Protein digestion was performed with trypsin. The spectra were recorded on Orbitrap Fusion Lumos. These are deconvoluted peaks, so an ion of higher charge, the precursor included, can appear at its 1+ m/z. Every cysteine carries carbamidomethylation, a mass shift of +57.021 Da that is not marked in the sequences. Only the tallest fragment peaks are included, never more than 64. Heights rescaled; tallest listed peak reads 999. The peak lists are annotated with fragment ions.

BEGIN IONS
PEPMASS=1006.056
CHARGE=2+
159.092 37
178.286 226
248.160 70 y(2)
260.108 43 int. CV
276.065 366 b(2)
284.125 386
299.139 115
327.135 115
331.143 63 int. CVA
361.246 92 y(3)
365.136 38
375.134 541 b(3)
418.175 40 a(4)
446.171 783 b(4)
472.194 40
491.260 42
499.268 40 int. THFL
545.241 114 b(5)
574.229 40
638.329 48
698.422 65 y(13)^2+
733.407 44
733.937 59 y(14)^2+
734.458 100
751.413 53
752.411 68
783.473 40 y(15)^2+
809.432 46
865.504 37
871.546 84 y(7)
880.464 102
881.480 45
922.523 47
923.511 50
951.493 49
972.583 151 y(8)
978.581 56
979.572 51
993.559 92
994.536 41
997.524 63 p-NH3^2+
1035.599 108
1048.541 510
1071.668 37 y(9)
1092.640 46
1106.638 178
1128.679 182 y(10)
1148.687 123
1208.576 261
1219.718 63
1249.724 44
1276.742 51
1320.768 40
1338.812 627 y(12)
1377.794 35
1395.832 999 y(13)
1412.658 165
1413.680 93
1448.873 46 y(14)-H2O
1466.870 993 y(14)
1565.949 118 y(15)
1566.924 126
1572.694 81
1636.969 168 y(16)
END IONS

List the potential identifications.
DCVAVAGPLGVTHFLILTK (firm, 99%)

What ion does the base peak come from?
Ion: y(13). m/z: 1395.832. Corresponds to the last 13 residues (GPLGVTHFLILTK), charge 1+.

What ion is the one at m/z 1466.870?
The ion observed at m/z 1466.870 is y(14). It represents the last 14 residues (AGPLGVTHFLILTK), charge 1+.

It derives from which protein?
Suppressor of SWI4 1 homolog (Ppan, Q91YU8), residues 72 to 90.

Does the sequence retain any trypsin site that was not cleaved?
Zero.